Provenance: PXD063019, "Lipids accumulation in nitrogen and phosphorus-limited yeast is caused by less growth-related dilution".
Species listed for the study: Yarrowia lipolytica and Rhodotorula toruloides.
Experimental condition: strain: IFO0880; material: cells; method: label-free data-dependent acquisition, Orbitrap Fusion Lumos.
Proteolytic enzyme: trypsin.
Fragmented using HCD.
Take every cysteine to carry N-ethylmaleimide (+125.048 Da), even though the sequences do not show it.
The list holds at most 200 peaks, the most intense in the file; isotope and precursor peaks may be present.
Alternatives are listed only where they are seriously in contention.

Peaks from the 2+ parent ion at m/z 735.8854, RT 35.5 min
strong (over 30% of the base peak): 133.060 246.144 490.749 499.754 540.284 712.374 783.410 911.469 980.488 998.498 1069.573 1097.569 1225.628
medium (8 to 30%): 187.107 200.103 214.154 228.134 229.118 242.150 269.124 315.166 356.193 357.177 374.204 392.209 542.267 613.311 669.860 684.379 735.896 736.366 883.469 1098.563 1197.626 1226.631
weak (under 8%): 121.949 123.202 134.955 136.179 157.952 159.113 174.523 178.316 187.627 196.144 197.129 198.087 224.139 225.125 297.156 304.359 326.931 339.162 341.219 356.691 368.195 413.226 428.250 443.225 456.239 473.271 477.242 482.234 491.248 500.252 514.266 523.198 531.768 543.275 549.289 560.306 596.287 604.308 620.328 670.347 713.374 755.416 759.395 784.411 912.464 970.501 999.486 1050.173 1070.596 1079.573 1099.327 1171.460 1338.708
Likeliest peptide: RQQEAVAQSVQLN - confident, 99%
PTMs: none
Precursor mass error: -1.6 ppm
Explained intensity: 88%
Bond coverage: 10 of 12
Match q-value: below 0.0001
Measured neutral mass: 1469.756 Da
Specificity: one end was not made by the enzyme
Residues the ladder does not order: R1-Q3
Identified fragments: b10 at 1097.569; b11 at 1225.628; b6 at 712.374; b9-H2O++ at 490.749; b8 at 911.469; b7 at 783.410; b10-H2O++ at 540.284; b9 at 998.498; y2 at 246.144; a10 at 1069.573; b9-H2O at 980.488; y1 at 133.060; b9++ at 499.754; b5 at 613.311; b12++ at 669.860; y3-H2O at 356.193; y3 at 374.204; int. QSV at 315.166; a6 at 684.379; y2-H2O at 228.134; int. QL at 242.150; y3-NH3 at 357.177; a11 at 1197.626; y2-NH3 at 229.118; b4 at 542.267; int. SV at 187.107; int. AQ at 200.103; b10 iso1 at 1098.563; b11 iso1 at 1226.631; a8 at 883.469; int. QL-CO at 214.154; b7++ at 392.209; int. SV-CO at 159.113; b8++ at 456.239; int. SVQL at 428.250; y7 at 759.395; b9-H2O++ iso1 at 491.248; a9 at 970.501; int. QSV-H2O at 297.156; b10++ at 549.289; b11-H2O++ at 604.308; b12 at 1338.708; b7 iso1 at 784.411; b9++ iso1 at 500.252; int. QSVQ at 443.225; b4 iso1 at 543.275; a7 at 755.416; b6 iso1 at 713.374; y6-H2O at 670.347; int. VQL at 341.219; y5 at 560.306; y4 at 473.271; b3 at 413.226